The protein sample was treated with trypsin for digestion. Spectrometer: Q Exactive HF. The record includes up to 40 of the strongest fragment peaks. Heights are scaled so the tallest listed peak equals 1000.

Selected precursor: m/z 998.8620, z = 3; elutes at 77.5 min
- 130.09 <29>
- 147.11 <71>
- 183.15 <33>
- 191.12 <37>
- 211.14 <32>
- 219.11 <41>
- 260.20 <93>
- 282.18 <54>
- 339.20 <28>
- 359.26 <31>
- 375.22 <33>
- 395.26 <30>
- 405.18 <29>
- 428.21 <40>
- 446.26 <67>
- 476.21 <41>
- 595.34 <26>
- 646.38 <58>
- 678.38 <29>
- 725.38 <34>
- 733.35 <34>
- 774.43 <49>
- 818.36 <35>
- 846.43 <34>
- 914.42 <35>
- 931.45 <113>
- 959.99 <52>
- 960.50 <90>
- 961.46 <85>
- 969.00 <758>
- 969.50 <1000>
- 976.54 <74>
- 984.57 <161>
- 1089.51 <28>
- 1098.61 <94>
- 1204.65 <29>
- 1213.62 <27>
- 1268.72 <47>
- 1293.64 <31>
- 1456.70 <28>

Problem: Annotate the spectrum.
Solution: 147.11 [y1+ +K], 260.20 [y2+ +I], 375.22 [y3+ +D], 446.26 [y4+ +A], 646.38 [y6+ +TV], 774.43 [y7+ +Q], 984.57 [y9+ +PI], 1098.61 [y10+ +N], 1268.72 [y12+ +GL], 678.38 [y13++ +S], 219.11 [b2+ +AF], 405.18 [b4+ +AD], 476.21 [b5+ +A], 818.36 [b8+ +LDN], 931.45 [b9+ +I], 130.09 [y1-NH3+], 914.42 [b9-NH3+], 191.12 [a2+], 282.18 [int(PLA)], 339.20 [int(PIQ)], 395.26 [int(IPLA)], 428.21 [int(LAEN)], 595.34 [int(PLALAE)]

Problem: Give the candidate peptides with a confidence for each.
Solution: AFADALDNIPLALAENSGLNPIQTVADIK
Estimated confidence: 0.99

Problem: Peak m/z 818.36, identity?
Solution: m/z 818.36, ion b8+, the first 8 residues (AFADALDN), charge 1+.

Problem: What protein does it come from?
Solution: T-complex protein 1 subunit epsilon (LOC116295640, A0A6P8I3I3, Actinia tenebrosa), residues 456 to 484.